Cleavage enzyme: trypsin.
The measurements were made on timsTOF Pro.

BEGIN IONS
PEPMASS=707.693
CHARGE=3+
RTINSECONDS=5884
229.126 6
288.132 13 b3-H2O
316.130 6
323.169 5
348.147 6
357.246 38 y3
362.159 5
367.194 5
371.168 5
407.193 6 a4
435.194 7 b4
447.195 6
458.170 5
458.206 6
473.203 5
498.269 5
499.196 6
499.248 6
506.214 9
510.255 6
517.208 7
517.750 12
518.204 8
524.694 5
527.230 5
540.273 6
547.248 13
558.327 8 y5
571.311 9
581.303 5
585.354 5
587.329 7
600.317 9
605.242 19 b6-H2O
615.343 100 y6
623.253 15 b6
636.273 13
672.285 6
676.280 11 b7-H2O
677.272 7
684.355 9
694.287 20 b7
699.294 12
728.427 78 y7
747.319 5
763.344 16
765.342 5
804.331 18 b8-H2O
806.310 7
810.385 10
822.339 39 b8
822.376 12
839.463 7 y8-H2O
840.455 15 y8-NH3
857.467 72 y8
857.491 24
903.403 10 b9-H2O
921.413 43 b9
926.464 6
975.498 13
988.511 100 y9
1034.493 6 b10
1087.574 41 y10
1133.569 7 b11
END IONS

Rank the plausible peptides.
ASFEGMAQVIVMELGSNPLK (confidence 99%)

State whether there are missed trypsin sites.
Missed sites: 0.

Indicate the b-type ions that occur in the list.
b4, b6, b7, b8, b9, b10 and b11.

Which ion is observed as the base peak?
Peak m/z 988.511 -> y9: the last 9 residues (MELGSNPLK), charge 1+.